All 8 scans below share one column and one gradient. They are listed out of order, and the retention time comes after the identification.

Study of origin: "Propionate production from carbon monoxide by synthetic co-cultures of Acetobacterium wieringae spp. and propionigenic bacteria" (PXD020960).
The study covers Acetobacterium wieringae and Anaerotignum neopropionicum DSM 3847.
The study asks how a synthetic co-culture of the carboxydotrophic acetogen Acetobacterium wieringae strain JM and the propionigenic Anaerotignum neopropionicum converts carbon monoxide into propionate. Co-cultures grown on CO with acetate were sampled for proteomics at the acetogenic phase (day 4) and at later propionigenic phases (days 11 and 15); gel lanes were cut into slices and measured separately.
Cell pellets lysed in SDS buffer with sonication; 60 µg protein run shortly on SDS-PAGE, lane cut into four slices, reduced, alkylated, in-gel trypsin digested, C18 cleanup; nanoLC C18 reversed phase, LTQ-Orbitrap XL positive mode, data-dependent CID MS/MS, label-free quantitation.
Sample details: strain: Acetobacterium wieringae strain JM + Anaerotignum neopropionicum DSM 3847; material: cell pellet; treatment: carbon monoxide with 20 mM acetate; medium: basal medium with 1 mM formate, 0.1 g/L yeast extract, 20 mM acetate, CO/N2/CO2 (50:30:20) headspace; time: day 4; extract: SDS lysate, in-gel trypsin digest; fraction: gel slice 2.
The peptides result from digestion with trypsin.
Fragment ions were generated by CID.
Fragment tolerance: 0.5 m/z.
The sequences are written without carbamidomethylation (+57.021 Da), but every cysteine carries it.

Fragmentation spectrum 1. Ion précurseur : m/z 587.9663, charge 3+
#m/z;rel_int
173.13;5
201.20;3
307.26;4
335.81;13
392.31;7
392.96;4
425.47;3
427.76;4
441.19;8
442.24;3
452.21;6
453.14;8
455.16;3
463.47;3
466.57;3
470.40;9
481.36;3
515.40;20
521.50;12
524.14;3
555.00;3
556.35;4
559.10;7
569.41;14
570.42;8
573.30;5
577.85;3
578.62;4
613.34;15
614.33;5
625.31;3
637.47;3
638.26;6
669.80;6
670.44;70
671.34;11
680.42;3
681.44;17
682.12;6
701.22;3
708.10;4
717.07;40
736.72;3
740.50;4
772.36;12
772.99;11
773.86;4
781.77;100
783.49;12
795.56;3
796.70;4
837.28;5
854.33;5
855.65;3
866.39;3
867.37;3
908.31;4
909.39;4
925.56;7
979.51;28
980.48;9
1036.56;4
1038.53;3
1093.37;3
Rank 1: SLEASHVIAAIGGDHER (99%)
Matched peaks:
m/z 173.13: a2
m/z 201.20: b2
m/z 335.81: y6++
m/z 427.76: y8++
m/z 441.19: y3
m/z 442.24: y3 isotope
m/z 463.47: y9++
m/z 470.40: b5-H2O
m/z 521.50: y15+++
m/z 556.35: y4
m/z 569.41: y11++
m/z 613.34: y5
m/z 614.33: y5 isotope
m/z 625.31: b6
m/z 670.44: y6
m/z 671.34: y6 isotope
m/z 681.44: y13++
m/z 717.07: y14++
m/z 781.77: y15++
m/z 783.49: y7
m/z 925.56: y9
m/z 979.51: b10
m/z 980.48: b10 isotope
m/z 1038.53: y10
Elution time: 25.6 minutes

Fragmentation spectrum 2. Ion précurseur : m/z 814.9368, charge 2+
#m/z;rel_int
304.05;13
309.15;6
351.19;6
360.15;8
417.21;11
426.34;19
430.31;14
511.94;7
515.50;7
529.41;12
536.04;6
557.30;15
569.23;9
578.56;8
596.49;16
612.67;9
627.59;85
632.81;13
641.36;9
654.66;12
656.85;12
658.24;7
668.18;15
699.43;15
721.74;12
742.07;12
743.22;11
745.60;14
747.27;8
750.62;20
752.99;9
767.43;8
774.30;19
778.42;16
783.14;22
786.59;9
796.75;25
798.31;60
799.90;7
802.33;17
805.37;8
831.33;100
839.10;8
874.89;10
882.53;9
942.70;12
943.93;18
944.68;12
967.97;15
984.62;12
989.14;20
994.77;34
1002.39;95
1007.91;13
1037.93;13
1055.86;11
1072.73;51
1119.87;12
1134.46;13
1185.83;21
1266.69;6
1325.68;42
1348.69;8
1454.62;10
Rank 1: AVSDAIQLGM(ox)PLIER (99%)
Matched peaks:
m/z 304.05: y2
m/z 417.21: y3
m/z 557.30: b6
m/z 627.59: y5
m/z 668.18: b7-NH3
m/z 774.30: y6
m/z 798.31: b8
m/z 831.33: y7
m/z 944.68: y8
m/z 1002.39: b10
m/z 1072.73: y9
m/z 1185.83: y10
m/z 1325.68: b13
m/z 1454.62: b14
Elution time: 32.7 minutes

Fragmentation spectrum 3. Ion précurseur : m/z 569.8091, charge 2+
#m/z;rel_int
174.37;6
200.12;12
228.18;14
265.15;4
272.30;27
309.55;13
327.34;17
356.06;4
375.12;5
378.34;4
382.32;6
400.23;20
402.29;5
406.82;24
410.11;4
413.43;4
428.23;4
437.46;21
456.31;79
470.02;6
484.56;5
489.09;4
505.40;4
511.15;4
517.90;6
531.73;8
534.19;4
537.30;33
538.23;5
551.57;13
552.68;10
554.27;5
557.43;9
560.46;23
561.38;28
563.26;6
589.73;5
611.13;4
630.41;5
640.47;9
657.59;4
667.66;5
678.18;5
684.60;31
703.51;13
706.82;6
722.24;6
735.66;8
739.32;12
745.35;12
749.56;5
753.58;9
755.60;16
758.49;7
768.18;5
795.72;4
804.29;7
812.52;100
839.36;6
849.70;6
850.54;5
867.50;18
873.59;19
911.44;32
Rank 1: NLVGAFHQPR (99%)
Matched peaks:
m/z 200.12: a2
m/z 228.18: b2
m/z 272.30: y2
m/z 327.34: b3
m/z 382.32: y3-H2O
m/z 400.23: y3
m/z 406.82: y7++
m/z 456.31: y8++
m/z 537.30: y4
m/z 538.23: y4 isotope
m/z 684.60: y5
m/z 739.32: b7
m/z 755.60: y6
m/z 812.52: y7
m/z 867.50: b8
m/z 911.44: y8
Elution time: 19.3 minutes

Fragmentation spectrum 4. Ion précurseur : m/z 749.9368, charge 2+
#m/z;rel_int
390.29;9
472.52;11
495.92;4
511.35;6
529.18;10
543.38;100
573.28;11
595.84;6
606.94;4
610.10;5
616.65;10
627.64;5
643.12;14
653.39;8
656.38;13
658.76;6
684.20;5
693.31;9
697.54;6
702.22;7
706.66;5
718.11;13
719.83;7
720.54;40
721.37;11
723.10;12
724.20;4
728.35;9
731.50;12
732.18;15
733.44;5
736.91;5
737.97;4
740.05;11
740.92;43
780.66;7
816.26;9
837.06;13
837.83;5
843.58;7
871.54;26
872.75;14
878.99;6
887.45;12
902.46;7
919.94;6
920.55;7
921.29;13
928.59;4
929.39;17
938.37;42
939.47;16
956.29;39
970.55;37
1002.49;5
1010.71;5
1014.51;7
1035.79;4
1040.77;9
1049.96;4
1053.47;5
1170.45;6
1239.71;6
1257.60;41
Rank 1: IQSSIVNTIPLWK (99%)
Matched peaks:
m/z 511.35: b5-H2O
m/z 529.18: b5
m/z 543.38: y4
m/z 656.38: y5
m/z 693.31: y12++
m/z 740.92: precursor-H2O++
m/z 843.58: b8
m/z 871.54: y7
m/z 928.59: a9
m/z 938.37: b9-H2O
m/z 956.29: b9
m/z 970.55: y8
m/z 1053.47: b10
m/z 1239.71: y11-H2O
m/z 1257.60: y11
Elution time: 39.8 minutes

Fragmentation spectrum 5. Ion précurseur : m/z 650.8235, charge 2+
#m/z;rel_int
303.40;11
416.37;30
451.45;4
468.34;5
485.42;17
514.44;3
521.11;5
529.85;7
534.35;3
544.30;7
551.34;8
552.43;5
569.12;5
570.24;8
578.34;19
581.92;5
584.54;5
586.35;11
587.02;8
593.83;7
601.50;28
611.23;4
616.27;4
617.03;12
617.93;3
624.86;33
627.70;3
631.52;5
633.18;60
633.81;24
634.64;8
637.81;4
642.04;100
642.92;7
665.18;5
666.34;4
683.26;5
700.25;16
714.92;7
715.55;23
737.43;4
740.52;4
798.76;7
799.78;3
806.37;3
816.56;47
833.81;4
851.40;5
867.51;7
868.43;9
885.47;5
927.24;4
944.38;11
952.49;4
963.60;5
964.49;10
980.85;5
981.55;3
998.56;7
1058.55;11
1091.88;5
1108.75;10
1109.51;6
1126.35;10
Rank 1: GANNQTNGQLQR (99%)
Matched peaks:
m/z 303.40: y2
m/z 416.37: y3
m/z 468.34: b5-NH3
m/z 485.42: b5
m/z 544.30: y4
m/z 586.35: b6
m/z 587.02: y10++
m/z 601.50: y5
m/z 642.04: precursor-H2O++
m/z 700.25: b7
m/z 715.55: y6
m/z 740.52: b8-NH3
m/z 816.56: y7
m/z 867.51: b9-H2O
m/z 868.43: b9-NH3
m/z 885.47: b9
m/z 944.38: y8
m/z 981.55: b10-NH3
m/z 998.56: b10
m/z 1058.55: y9
m/z 1108.75: b11-H2O
Elution time: 8.5 minutes

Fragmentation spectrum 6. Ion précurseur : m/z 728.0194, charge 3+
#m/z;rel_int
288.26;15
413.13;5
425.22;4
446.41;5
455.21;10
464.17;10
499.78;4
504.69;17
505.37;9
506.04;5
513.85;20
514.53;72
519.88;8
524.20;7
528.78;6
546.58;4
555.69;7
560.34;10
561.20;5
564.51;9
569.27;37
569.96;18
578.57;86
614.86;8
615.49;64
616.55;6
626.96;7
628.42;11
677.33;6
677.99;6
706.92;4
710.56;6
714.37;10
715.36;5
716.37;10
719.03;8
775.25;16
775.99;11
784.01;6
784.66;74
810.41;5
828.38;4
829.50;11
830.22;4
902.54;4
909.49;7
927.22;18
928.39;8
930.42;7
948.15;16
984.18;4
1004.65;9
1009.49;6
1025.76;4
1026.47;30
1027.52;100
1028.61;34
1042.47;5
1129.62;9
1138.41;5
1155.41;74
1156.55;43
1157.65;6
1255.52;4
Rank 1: NIHM(ox)TGGTVVEPTDVPDDIR (99%)
Matched peaks:
m/z 288.26: y2
m/z 464.17: b9++
m/z 504.69: b10-H2O++
m/z 513.85: b10++
m/z 569.27: b11-H2O++
m/z 578.57: b11++
m/z 615.49: y5
m/z 616.55: y5 isotope
m/z 626.96: b12++
m/z 628.42: y11++
m/z 677.33: b13++
m/z 714.37: y6
m/z 715.36: y6 isotope
m/z 784.66: b15++
m/z 810.41: b8-H2O
m/z 828.38: b8
m/z 829.50: y7
m/z 927.22: b9
m/z 928.39: b9 isotope
m/z 930.42: y8
m/z 948.15: b18++
m/z 1004.65: b19++
m/z 1026.47: b10
m/z 1027.52: y9
m/z 1028.61: y9 isotope
m/z 1155.41: b11
m/z 1255.52: y11
Elution time: 22.2 minutes

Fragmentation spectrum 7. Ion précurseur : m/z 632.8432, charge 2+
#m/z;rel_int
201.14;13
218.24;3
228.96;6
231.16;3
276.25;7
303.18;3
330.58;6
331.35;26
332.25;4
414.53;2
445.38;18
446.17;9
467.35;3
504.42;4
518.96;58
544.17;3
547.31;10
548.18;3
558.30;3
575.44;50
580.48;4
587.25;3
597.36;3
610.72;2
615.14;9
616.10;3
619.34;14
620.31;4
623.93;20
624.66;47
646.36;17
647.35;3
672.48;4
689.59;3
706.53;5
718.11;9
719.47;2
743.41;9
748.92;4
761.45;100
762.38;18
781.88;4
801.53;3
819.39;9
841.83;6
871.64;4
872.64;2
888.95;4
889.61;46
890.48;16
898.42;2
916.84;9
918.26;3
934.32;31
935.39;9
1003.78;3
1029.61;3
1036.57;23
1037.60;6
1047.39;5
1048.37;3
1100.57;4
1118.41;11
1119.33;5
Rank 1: DLFKDVTDLAK (99%)
Matched peaks:
m/z 201.14: a2 or y2-NH3
m/z 218.24: y2
m/z 228.96: b2
m/z 331.35: y3
m/z 445.38: y8++
m/z 504.42: b4
m/z 518.96: y9++
m/z 547.31: y5
m/z 548.18: y5 isotope
m/z 575.44: y10++
m/z 619.34: b5
m/z 620.31: b5 isotope
m/z 623.93: precursor-H2O++
m/z 624.66: precursor-NH3++
m/z 646.36: y6
m/z 647.35: y6 isotope
m/z 743.41: y7-H2O
m/z 761.45: y7
m/z 762.38: y7 isotope
m/z 801.53: b7-H2O
m/z 819.39: b7
m/z 889.61: y8
m/z 890.48: y8 isotope
m/z 934.32: b8
m/z 935.39: b8 isotope
m/z 1029.61: b9-H2O
m/z 1036.57: y9
m/z 1037.60: y9 isotope
m/z 1047.39: b9
m/z 1048.37: b9 isotope
m/z 1100.57: b10-H2O
m/z 1118.41: b10
m/z 1119.33: b10 isotope
Elution time: 38.5 minutes

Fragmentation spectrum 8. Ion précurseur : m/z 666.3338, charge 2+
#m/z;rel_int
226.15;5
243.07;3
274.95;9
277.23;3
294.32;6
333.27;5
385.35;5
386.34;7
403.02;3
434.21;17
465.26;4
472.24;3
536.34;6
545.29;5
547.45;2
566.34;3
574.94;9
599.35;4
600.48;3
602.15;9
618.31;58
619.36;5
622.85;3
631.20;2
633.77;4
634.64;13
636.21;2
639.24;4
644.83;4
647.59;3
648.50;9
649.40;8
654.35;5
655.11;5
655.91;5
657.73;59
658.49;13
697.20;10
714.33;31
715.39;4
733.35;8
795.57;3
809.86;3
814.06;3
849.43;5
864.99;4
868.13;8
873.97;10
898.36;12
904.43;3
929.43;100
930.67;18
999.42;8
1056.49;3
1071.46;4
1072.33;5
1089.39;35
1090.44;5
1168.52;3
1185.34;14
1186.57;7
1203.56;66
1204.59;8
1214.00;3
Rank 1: KNCPVDAITGEK (99%)
Matched peaks:
m/z 226.15: b2-NH3
m/z 243.07: b2
m/z 333.27: y3
m/z 403.02: b3
m/z 434.21: y4
m/z 465.26: y9++
m/z 472.24: a4
m/z 545.29: y10++
m/z 599.35: b5
m/z 602.15: y11++
m/z 618.31: y6
m/z 619.36: y6 isotope
m/z 697.20: b6-NH3
m/z 714.33: b6
m/z 733.35: y7
m/z 898.36: b8
m/z 929.43: y9
m/z 999.42: b9
m/z 1056.49: b10
m/z 1071.46: y10-H2O
m/z 1089.39: y10
m/z 1090.44: y10 isotope
m/z 1168.52: b11-NH3
m/z 1203.56: y11
m/z 1204.59: y11 isotope
Elution time: 15.6 minutes